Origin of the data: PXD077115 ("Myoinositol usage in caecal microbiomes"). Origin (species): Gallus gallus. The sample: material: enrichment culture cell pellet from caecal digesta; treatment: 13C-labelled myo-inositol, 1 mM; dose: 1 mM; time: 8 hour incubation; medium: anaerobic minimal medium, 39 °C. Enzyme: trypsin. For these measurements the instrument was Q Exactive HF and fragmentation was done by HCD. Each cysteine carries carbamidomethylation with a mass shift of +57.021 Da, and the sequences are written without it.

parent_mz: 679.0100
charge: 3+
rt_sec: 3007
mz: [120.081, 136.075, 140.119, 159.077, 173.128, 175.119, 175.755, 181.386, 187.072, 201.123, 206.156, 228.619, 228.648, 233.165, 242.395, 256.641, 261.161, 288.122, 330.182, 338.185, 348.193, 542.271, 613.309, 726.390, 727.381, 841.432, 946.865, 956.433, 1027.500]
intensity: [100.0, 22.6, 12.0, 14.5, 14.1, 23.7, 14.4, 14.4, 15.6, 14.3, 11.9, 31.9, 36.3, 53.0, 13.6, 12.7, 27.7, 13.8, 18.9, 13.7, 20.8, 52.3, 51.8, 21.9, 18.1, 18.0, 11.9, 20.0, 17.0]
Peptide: LFSIFTGELADDLAGFYR
How sure: 99%
Calculated mass: 2034.0098 Da
Error: -0.8 ppm
Bond coverage: 10 of 17
Source protein: Aminopeptidase Ey (ANPEP, O57579)
Residues: 182-199
Taxon: Gallus gallus
Stretches of unproven order: L1-F2, I4-L9, G15-F16
Interpreted peaks: imm F at 120.081 | imm Y at 136.075 | internal TG at 159.077 | internal SI-CO at 173.128 | y1 at 175.119 | internal GE at 187.072 | internal SI at 201.123 | a2 at 233.165 | b2 at 261.161 | internal TGE at 288.122 | b3-H2O at 330.182 | y2 at 338.185 | b3 at 348.193 | y4 at 542.271 | y5 at 613.309 | y6 at 726.390 | y7 at 841.432 | y8 at 956.433 | y9 at 1027.500